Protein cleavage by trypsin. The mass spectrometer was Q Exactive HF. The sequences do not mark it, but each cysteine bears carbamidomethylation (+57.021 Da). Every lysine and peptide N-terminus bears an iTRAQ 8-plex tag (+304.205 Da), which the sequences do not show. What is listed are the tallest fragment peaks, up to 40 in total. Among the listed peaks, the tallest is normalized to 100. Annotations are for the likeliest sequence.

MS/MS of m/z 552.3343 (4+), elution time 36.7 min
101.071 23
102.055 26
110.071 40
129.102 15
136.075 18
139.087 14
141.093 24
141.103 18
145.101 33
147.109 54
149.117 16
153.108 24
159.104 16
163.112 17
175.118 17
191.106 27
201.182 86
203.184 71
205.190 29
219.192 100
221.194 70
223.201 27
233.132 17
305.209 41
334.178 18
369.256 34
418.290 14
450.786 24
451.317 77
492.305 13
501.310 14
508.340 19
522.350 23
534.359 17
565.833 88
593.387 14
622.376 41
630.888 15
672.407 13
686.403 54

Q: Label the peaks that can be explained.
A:
451.317,y1
522.350,y2
593.387,y3
369.256,b1 2+
450.786,b2 2+
501.310,b3 2+
565.833,b4 2+
622.376,b5 2+
686.403,b6 2+
492.305,b3-H2O 2+
101.071,Q immonium
102.055,E immonium
136.075,Y immonium
305.209,tag ion

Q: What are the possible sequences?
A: KYTELQLEAAK
Reliability: almost certain

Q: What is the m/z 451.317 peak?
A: That's y1 at m/z 451.317, in other words the last residue (K), charge 1+.